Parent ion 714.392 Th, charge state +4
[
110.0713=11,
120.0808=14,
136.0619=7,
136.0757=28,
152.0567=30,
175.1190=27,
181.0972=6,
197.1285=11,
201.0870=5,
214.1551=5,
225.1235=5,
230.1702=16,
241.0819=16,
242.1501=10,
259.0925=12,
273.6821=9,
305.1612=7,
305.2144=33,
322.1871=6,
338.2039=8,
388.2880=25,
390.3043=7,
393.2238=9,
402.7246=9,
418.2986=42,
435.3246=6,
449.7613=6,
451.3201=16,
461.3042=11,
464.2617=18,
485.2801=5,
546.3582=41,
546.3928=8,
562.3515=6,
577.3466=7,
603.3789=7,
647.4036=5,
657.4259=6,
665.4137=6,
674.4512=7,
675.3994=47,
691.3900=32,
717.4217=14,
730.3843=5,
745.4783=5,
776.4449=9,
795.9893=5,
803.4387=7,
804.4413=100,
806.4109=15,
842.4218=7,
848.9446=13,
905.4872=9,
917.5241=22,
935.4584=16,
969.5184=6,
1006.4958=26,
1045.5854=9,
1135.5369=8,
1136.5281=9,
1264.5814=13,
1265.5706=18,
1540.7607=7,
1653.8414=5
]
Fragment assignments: 175.1190 -> y1 +R; 322.1871 -> y2 +F; 393.2238 -> y3 +A; 464.2617 -> y4 +A; 577.3466 -> y5 +L; 691.3900 -> y6 +N; 806.4109 -> y7 +N(+0.98); 935.4584 -> y8 +E; 1006.4958 -> y9 +A; 1135.5369 -> y10 +E; 1264.5814 -> y11 +E; 848.9446 -> y12^2+ +K(+304.21); 905.4872 -> y13^2+ +L; 969.5184 -> y14^2+ +Q; 418.2986 -> b1 +(+304.21)-L; 546.3582 -> b2 +Q; 675.3994 -> b3 +E; 804.4413 -> b4 +E; 917.5241 -> b5 +I; 1045.5854 -> b6 +Q; 795.9893 -> b8^2+ +LK(+304.21); 305.1612 -> y2-NH3; 390.3043 -> a1; 647.4036 -> a3; 776.4449 -> a4; 201.0870 -> int EA; 214.1551 -> int IQ-CO; 241.0819 -> int EE-H2O; 242.1501 -> int IQ; 259.0925 -> int EE; 546.3928 -> int LK(+304.21); 562.3515 -> int K(+304.21)E; 674.4512 -> int QLK(+304.21); 120.0808 -> imm F; 305.2144 -> intact tag
Top candidate: (+304.21)-LQEEIQLK(+304.21)EEAEN(+0.98)NLAAFR
Probability: 0.98
Share of listed intensity explained: 67%
Cleavages seen: 18 of 18
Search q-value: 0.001

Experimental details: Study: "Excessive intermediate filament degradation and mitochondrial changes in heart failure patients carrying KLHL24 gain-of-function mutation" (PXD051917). The sample was sourced from Homo sapiens. Cardiomyocytes were lysed in SDS, reduced, alkylated, digested with trypsin, labelled with TMTpro, pooled and split into 20 high-pH fractions. FFPE heart tissue was digested label-free. Both were run on nanoLC C18 with Orbitrap Exploris 480 DDA. Digest: trypsin. Fragmentation by HCD; spectra measured on Orbitrap Exploris 480.